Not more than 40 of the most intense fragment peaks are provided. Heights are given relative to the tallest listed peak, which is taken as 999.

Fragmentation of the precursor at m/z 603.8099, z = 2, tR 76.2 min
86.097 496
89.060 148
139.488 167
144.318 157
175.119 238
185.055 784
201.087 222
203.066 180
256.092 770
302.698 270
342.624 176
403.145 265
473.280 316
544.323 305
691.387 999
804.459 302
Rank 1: DSAEIFAGAGLR
Estimated confidence: 75%
Other contenders: DSAELFAGAGLR - 20%
Fragment ions under the best match: 691.387 y7, 185.055 b2-H2O, 256.092 b3-H2O, 86.097 L/I immonium, 473.280 y5, 544.323 y6, 403.145 b4, 175.119 y1, 201.087 int AE, 203.066 b2

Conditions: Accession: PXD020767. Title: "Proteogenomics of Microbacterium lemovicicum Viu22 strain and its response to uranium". Sample from Microbacterium sp. LEw-1055. Conditions of this sample: strain: Viu22. Proteins were digested with trypsin. The experiment used Q Exactive HF as its mass spectrometer.